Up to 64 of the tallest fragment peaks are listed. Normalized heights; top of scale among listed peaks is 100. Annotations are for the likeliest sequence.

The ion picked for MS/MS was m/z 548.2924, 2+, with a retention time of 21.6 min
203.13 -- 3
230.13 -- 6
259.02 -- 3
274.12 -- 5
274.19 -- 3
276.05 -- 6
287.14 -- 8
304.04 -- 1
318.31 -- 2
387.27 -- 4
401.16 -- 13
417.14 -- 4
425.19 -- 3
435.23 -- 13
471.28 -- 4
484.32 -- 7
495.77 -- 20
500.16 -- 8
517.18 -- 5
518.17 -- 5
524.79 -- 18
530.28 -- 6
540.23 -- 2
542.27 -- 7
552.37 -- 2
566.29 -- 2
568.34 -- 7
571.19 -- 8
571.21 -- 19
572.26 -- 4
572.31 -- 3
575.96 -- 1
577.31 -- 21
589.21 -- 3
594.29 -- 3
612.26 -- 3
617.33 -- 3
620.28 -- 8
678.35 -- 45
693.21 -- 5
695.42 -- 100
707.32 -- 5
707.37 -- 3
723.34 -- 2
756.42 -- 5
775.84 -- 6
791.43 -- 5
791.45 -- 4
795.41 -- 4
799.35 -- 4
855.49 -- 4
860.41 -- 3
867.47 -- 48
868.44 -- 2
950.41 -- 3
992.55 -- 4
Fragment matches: 695.42 (y6), 867.47 (y8), 401.16 (b4), 484.32 (y4), 387.27 (y3), 274.19 (y2), 612.26 (b6)
Top candidate: DLGDPNPLVR
Assignment confidence: 99%
Other candidates: none in contention
Mods: none | Formula: C47H78N14O16 | Calculated mass: 1094.5720 Da | Precursor mass error: -1.6 ppm | Share of listed intensity explained: 36% | Backbone bonds with an ion: 5 of 9 | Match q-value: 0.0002 | Residues the ladder does not order: D1-L2, G3-D4, P5-N6, V9-R10

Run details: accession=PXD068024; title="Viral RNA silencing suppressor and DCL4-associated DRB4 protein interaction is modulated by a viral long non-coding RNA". Sample from Nicotiana benthamiana. The sample: material: leaf; treatment: TurboID-EYFP-p14 (bait); extract: streptavidin enrichment of biotinylated proteins; dose: 200 µM biotin; time: 40 h post-infiltration plus 6 h biotin; method: timsTOF Pro 2, DDA. Protease: trypsin.